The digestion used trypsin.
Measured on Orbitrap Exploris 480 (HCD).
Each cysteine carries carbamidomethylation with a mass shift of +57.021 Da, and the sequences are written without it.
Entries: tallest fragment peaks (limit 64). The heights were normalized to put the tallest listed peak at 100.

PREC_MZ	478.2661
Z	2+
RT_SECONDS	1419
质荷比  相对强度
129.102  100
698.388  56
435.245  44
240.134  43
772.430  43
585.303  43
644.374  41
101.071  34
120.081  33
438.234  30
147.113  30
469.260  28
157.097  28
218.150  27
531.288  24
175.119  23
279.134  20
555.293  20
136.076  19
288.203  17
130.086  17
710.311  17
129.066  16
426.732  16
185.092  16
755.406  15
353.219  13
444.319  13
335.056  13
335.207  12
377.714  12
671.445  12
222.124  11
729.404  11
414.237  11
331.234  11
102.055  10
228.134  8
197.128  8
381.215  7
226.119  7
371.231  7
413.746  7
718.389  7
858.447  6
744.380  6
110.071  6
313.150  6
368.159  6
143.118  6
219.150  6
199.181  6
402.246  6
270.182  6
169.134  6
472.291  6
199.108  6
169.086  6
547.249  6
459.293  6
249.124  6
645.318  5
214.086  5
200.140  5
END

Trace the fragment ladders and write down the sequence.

The precursor is at m/z 478.2661, its charge is 2+, and its neutral mass is 954.518 Da.

y ladder, starting at 19.018 for water plus a proton, read from the C-terminus:
y1 147.113: +128.095 = K
y2 218.150: +71.037 = A
y3 381.215: +163.065 = Y
y4 438.234: +57.019 = G
y5 585.303: +147.069 = F
y6 698.388: +113.085 = L/I
From: last y ion; to: whole peptide (MH+); difference: 257.14 = maybe E + K, or R + T; order not shown

Combined: <gap 257.14>LFGYAK. These steps give only the mass of each gap. Leu and Ile weigh the same, so both are written L.

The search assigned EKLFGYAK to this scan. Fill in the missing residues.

- EK: calculated 257.138, observed 257.14
Whole peptide: calculated 954.517 Da, measured 954.518.

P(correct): 0.99
Peak labels:
102.055: a1
120.081: imm(F)
129.102: y1-H2O
130.086: y1-NH3
136.076: imm(Y)
147.113: y1
200.140: y2-H2O
218.150: y2
240.134: b2-H2O
353.219: b3-H2O
368.159: internal FGY
371.231: b3
381.215: y3
413.746: y7(2+)
438.234: y4
469.260: p-H2O(2+)
585.303: y5
698.388: y6